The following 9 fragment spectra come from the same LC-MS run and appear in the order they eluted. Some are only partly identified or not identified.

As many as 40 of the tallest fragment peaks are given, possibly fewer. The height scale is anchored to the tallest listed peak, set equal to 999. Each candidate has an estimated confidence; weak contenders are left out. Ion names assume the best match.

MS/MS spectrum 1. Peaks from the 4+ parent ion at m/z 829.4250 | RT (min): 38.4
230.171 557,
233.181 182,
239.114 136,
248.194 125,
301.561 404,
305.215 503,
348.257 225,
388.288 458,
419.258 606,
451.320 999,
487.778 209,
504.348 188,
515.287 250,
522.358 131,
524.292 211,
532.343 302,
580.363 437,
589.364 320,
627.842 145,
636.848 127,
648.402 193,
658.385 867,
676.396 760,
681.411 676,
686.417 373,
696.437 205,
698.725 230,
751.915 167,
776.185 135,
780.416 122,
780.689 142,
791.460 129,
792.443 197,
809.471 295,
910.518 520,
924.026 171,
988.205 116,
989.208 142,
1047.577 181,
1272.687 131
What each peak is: y1 (451.320), y2 (580.363), y3 (681.411), y4 (809.471), y5 (910.518), y6 (1047.577), y6 2+ (524.292), y8 (1272.687), y8 2+ (636.848), b1 (419.258), b2 (532.343), b3 (589.364), b4 (676.396), y4-H2O (791.460), y4-NH3 (792.443), y6-H2O 2+ (515.287), y8-H2O 2+ (627.842), b4-H2O (658.385), b8-H3PO4 2+ (686.417), a2 (504.348), a4 (648.402), internal TH (239.114), whole tag (305.215)
Call: [TMTpro]-NLGSPPK[TMTpro]S[Phospho]PTHAS[Phospho]PQHTQTEK[TMTpro] (85%) / [TMTpro]-NLGSPPK[TMTpro]S[Phospho]PT[Phospho]HASPQHTQTEK[TMTpro] (10%)
Taxon: Mus musculus

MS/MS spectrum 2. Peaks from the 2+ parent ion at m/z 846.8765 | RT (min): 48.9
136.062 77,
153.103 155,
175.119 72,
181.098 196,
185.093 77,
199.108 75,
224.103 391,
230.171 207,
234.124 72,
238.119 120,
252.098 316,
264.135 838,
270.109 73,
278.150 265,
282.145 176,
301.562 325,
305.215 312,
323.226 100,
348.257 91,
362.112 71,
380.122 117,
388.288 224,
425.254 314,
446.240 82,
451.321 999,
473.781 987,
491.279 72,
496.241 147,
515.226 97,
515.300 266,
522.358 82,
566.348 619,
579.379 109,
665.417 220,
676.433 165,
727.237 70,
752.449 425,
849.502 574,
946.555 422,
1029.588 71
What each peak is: y1 (451.321), y2 (566.348), y3 (665.417), y4 (752.449), y5 (849.502), y6 (946.555), y6 2+ (473.781), y7-H3PO4 (1029.588), y7-H3PO4 2+ (515.300), b3-H3PO4 (270.109), internal PT-H2O (181.098), internal PS (185.093), internal PT (199.108), internal PPS-H2O (264.135), internal PPS (282.145), internal PTT[Phospho]-H2O (362.112), internal PTT[Phospho] (380.122), internal PPSVD (496.241), whole tag (305.215)
Call: [Acetyl]-SS[Phospho]APTT[Phospho]PPSVDK[TMTpro] (65%) / [Acetyl]-S[Phospho]SAPTT[Phospho]PPSVDK[TMTpro] (30%)
Taxon: Mus musculus

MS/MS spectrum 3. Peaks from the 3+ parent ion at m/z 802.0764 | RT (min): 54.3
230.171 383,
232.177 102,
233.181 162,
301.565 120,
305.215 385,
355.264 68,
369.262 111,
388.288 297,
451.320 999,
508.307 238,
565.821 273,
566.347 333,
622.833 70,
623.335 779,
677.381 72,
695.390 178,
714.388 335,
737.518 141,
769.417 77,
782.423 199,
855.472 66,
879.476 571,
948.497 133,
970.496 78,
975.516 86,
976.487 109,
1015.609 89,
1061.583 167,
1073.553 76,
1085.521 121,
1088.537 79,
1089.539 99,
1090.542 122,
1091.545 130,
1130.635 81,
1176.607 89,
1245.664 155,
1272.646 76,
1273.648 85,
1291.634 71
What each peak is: y1 (451.320), y2 (566.347), y3 (695.390), y4 (782.423), y5 (879.476), b1 (737.518), b1 2+ (369.262), b3 (1015.609), b3 2+ (508.307), b4 (1130.635), b4 2+ (565.821), b5 (1245.664), b5 2+ (623.335), y3-H2O (677.381), y6-H3PO4 (948.497), y7-H3PO4 (1061.583), y8-H3PO4 (1176.607), y9-H3PO4 (1291.634), b7-H3PO4 2+ (714.388), precursor-H3PO4 3+ (769.417), whole tag (305.215)
Call: [TMTpro]-K[TMTpro]YDDDIS[Phospho]PSEDK[TMTpro] (99%)
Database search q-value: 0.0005; Taxon: Mus musculus

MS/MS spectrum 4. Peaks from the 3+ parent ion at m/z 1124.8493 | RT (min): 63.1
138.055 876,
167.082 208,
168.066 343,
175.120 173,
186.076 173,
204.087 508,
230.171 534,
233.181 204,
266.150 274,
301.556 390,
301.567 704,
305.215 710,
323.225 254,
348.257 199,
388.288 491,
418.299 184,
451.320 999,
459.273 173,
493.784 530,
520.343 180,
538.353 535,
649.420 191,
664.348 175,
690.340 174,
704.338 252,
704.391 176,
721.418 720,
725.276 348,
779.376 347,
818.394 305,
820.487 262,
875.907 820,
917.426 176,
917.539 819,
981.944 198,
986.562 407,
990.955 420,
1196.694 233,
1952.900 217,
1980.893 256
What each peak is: y1 (451.320), y2 (538.353), b3 (664.348), b4 (779.376), b9 2+ (704.338), b11 2+ (818.394), b12 2+ (875.907), b14 (1980.893), b14 2+ (990.955), y2-H2O (520.343), y4-H3PO4 (721.418), y5-H3PO4 (820.487), y6-H3PO4 (917.539), y6-H3PO4 2+ (459.273), b13-H2O 2+ (917.426), b14-H2O 2+ (981.944), a14 (1952.900), whole tag (305.215)
Call: [TMTpro]-TEEDRENTQIDDTEPLS[Phospho]PVS[Phospho]NSK[TMTpro] (75%) / [TMTpro]-TEEDRENTQIDDTEPLS[Phospho]PVSNS[Phospho]K[TMTpro] (15%) / [TMTpro]-TEEDRENTQIDDT[Phospho]EPLSPVS[Phospho]NSK[TMTpro] (5%)

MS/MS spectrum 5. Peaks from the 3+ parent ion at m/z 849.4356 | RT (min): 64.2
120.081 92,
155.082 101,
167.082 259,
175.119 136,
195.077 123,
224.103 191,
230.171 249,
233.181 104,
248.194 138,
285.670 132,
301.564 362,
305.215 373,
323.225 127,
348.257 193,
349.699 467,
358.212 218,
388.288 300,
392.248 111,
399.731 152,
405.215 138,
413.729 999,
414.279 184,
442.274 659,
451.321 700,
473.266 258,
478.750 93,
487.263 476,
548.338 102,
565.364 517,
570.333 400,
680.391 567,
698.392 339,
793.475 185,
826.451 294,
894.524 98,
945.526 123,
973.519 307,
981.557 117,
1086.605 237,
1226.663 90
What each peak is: y1 (451.321), y2 (565.364), y3 (680.391), y4 (793.475), y5 (894.524), y6 (981.557), b1 (442.274), b2 (570.333), b2 2+ (285.670), b3 (698.392), b3 2+ (349.699), b4 (826.451), b4 2+ (413.729), b5 (973.519), b5 2+ (487.263), b6 (1086.605), y2-NH3 (548.338), b4-NH3 2+ (405.215), b5-NH3 2+ (478.750), b8-H3PO4 (1226.663), a1 (414.279), a5 (945.526), internal PG (155.082), imm. F (120.081), whole tag (305.215)
Call: [TMTpro]-HQQQFLAS[Phospho]PGSSTIDNK[TMTpro] (85%) / [TMTpro]-HQQQFLASPGS[Phospho]STIDNK[TMTpro] (10%)
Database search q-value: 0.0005; Taxon: Mus musculus

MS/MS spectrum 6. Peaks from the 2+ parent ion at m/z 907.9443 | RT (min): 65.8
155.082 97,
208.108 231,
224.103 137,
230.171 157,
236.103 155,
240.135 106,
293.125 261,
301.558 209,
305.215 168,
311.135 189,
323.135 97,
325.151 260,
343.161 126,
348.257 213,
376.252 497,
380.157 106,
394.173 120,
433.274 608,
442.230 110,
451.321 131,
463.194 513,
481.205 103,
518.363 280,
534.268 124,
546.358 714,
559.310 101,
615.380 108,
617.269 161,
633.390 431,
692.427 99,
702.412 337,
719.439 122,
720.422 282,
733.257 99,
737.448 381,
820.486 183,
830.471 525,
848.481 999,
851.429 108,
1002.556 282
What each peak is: y6 (559.310), b1 (376.252), b2 (433.274), b3 (546.358), b4 (633.390), b5 (720.422), b6 (848.481), b8 (1002.556), b4-H2O (615.380), b5-H2O (702.412), b6-H2O (830.471), a1 (348.257), a3 (518.363), a5 (692.427), a6 (820.486), internal PG (155.082), internal PSGT (343.161), internal PSGTV (442.230), whole tag (305.215)
Call: [TMTpro]-AGISSQPGSS[Phospho]PSGTVV (95%)
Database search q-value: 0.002; Taxon: Mus musculus

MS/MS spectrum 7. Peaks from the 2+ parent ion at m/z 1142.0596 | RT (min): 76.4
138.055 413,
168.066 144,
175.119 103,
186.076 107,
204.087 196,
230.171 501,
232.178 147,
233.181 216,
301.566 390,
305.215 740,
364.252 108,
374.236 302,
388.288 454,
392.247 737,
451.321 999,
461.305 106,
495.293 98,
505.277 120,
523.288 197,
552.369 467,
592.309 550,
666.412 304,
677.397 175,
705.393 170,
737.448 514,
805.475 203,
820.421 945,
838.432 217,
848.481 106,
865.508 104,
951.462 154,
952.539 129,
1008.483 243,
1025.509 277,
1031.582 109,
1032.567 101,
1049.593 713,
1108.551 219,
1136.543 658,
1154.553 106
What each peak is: y1 (451.321), y2 (552.369), y3 (666.412), y4 (737.448), y5 (865.508), y6 (952.539), y7 (1049.593), b1 (392.247), b2 (523.288), y5-NH3 (848.481), y7-H2O (1031.582), y7-NH3 (1032.567), b2-H2O (505.277), b3-H3PO4 (592.309), b4-H3PO4 (705.393), b5-H3PO4 (820.421), b6-H3PO4 (951.462), b7-H3PO4 (1008.483), b8-H3PO4 (1136.543), a1 (364.252), a2 (495.293), whole tag (305.215)
Call: [TMTpro]-SMS[Phospho]LDMGQPSQANTK[TMTpro] (98%)
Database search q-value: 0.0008; Taxon: Mus musculus

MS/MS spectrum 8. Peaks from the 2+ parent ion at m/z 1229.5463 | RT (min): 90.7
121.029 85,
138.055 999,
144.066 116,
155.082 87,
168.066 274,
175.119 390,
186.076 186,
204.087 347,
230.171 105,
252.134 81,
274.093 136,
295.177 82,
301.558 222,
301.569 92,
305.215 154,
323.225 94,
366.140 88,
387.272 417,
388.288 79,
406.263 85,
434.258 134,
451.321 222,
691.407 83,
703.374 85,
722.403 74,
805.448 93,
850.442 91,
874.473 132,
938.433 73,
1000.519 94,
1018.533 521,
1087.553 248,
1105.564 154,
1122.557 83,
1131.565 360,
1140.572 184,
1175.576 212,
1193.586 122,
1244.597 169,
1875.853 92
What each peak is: y1 (175.119), y3 (387.272), y6 (703.374), y7 (850.442), y9 (1018.533), b1 (434.258), b3 (691.407), b4 (805.448), y9-H2O (1000.519), y10-H3PO4 (1087.553), b5-H3PO4 (874.473), b7-H3PO4 (1175.576), a1 (406.263), whole tag (305.215)
Call: [TMTpro]-ETRNS[Phospho]WDS[Phospho]PAFSNDVIR (98%)
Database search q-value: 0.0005; Taxon: Mus musculus

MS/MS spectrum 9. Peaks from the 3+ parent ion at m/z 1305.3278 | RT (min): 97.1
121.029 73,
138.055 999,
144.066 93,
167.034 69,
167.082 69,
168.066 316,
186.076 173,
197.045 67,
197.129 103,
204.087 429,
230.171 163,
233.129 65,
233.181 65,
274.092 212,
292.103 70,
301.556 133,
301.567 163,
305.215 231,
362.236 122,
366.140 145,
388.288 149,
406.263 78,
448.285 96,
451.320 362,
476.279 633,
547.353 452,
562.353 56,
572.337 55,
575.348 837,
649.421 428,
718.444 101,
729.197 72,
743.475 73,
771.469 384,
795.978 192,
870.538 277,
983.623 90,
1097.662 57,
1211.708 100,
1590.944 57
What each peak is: y1 (451.320), y3 (649.421), b1 (362.236), b2 (476.279), b3 (575.348), b5 (771.469), b6 (870.538), b7 (983.623), b8 (1097.662), b9 (1211.708), y4-H3PO4 (718.444), y10-H3PO4 (1590.944), y10-H3PO4 2+ (795.978), a2 (448.285), a3 (547.353), a5 (743.475), internal VP (197.129), whole tag (305.215)
Call: [TMTpro]-GNVPVVLNNPYSENEQS[Phospho]PASGK[TMTpro]QS[Phospho]PTK[TMTpro] (65%) / [TMTpro]-GNVPVVLNNPYS[Phospho]ENEQSPASGK[TMTpro]QS[Phospho]PTK[TMTpro] (15%) / [TMTpro]-GNVPVVLNNPY[Phospho]SENEQSPASGK[TMTpro]QS[Phospho]PTK[TMTpro] (5%) / something else (15%)
Taxon: Mus musculus

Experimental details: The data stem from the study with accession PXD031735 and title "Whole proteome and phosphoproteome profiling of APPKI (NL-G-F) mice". Material from Mus musculus was analysed. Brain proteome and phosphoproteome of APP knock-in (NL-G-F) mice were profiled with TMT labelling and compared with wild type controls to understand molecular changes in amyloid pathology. Sample conditions: material: brain. Digestion of the proteins employed trypsin. The instrument was Q Exactive HF, and the fragmentation method was HCD.